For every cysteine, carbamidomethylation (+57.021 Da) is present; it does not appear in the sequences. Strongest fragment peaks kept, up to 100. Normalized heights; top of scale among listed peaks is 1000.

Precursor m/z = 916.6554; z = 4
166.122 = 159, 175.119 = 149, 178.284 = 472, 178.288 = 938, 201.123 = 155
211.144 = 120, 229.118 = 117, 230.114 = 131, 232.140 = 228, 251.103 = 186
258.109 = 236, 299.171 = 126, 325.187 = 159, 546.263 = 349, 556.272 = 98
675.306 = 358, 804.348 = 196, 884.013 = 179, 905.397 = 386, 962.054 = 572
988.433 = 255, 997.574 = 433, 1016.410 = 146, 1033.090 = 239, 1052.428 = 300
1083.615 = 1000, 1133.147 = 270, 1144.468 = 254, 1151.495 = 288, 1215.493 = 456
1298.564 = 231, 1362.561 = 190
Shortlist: {"AALNADCDGQAGLQELAGNATM(ox)LFYM(ox)TEEGQEGR": "fairly high, 90%"}
PTMs: oxidation on M22 and oxidation on M26
Molecular formula: C150H235N43O58S3
Theoretical neutral mass: 3662.5923 Da
Precursor error: +0.0 ppm
Explained intensity: 43%
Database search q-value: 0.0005
Protein: 1,4-dihydroxy-2-naphthoyl-CoA synthase (menB, P0ABU0)
Position in protein: 234-267
Precursor neutral mass: 3662.592 Da
Residues the ladder does not order: A1-D6, C7-Q10, A11-G12, L13-L23, G30-E32
Peaks accounted for: [(175.119, "y1"), (232.140, "y2"), (299.171, "ALN internal"), (546.263, "y5"), (556.272, "b6"), (675.306, "y6"), (804.348, "y7"), (905.397, "y8"), (988.433, "y9-CH4SO"), (1016.410, "b10"), (1052.428, "y9"), (1144.468, "b12"), (1151.495, "y10-CH4SO"), (1215.493, "y10"), (1298.564, "y11-CH4SO"), (1362.561, "y11")]

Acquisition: The sample material stems from Escherichia coli. The study develops and validates false-discovery-rate estimation for protein-protein interactions identified by crosslinking mass spectrometry in E. coli. In this dataset, complexes affinity-purified from E. coli K12 strains with endogenously SPA-tagged RpoB, NusG or YacL were crosslinked with the photoactivatable crosslinker sulfo-SDA. Crosslinked peptides were separated by size exclusion and acquired per fraction in duplicate injections to map the binding site of YacL on RNA polymerase. Recorded for this sample: run type: fraction series; strain: K12; material: affinity pull-down eluate from cell lysate; genotype: SPA-tagged yacL; treatment: anti-FLAG pull-down, bait YacL; extract: sulfo-SDA crosslinked tryptic peptides, peptide size exclusion fraction; fraction: SEC fraction 06. Cleavage enzyme: trypsin. Acquired on Orbitrap Fusion Lumos.